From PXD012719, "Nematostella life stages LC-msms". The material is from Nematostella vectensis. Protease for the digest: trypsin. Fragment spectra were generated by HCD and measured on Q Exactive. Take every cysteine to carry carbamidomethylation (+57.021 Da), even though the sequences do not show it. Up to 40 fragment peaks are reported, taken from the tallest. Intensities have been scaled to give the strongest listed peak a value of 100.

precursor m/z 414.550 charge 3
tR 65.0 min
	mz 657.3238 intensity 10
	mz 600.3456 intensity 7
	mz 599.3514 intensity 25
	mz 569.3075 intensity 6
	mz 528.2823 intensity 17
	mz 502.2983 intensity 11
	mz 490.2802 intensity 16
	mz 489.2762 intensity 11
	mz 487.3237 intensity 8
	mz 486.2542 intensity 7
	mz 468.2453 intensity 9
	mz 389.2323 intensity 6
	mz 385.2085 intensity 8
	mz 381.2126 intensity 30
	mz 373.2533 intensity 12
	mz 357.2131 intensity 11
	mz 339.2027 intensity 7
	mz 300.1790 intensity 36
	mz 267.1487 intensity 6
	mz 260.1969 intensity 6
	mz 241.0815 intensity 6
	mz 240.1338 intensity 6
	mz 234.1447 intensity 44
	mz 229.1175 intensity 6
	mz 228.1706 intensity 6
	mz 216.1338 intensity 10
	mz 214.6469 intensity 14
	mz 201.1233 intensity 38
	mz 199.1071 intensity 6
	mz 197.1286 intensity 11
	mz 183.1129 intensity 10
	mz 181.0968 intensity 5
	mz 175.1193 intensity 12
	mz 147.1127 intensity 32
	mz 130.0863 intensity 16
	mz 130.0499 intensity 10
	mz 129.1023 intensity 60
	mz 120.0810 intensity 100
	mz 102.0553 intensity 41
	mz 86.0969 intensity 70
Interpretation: VKEVEEFFSK
Reliability: 99%
Modifications: none | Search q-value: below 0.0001 | From protein: Aminopeptidase (NEMVEDRAFT_v1g240852, A7RUV9) | Residues: 815-824 | Taxon: Nematostella vectensis
Ion assignments:
| m/z | ion |
|---|---|
| 102.0553 | immonium E |
| 120.0810 | immonium F |
| 129.1023 | y1-H2O |
| 130.0863 | y1-NH3 |
| 147.1127 | y1 |
| 216.1338 | y2-H2O |
| 228.1706 | b2 |
| 234.1447 | y2 |
| 339.2027 | b3-H2O |
| 357.2131 | b3 |
| 381.2126 | y3 |
| 486.2542 | internal KEVE |
| 528.2823 | y4 |
| 657.3238 | y5 |